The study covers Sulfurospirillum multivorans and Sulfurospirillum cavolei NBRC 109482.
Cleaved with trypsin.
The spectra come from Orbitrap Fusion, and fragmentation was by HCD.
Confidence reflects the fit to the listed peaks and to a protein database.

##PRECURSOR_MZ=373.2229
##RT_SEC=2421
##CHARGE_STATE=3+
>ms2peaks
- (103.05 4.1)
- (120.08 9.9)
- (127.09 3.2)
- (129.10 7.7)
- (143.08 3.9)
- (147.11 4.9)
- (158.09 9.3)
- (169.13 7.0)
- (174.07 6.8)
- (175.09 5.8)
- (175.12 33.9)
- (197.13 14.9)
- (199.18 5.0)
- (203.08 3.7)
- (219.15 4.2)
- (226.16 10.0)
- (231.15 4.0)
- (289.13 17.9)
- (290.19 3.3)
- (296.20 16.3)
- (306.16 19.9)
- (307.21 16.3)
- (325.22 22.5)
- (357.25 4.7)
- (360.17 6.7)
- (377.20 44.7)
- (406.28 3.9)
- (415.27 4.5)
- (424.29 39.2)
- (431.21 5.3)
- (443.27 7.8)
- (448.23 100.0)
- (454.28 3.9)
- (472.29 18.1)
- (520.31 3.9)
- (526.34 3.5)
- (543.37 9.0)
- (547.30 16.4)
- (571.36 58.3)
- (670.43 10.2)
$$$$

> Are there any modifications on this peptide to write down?
No modifications to list.

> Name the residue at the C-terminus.
That is arginine (R).

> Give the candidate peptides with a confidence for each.
KPVVFVAAMR (confidence 0.99)

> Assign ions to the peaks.
120.08 imm(F) | 143.08 int AA | 158.09 y1-NH3+ | 169.13 int PV-CO | 175.09 int AM-CO | 175.12 y1+ | 197.13 int PV | 203.08 int AM | 226.16 b2+ | 289.13 y2-NH3+ | 296.20 int PVV | 306.16 y2+ | 307.21 b3-H2O+ | 325.22 b3+ | 360.17 y3-NH3+ | 377.20 y3+ | 406.28 b4-H2O+ | 424.29 b4+ | 431.21 y4-NH3+ | 443.27 int PVVF | 448.23 y4+ | 543.37 a5+ | 547.30 y5+ | 571.36 b5+ | 670.43 b6+

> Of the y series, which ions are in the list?
y1, y2, y3, y4 and y5.

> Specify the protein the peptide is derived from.
L-asparagine amidohydrolase (ansB, A0A2D3WDS0, Sulfurospirillum cavolei), residues 129 to 138 (not unique: other genes encoding it, 1).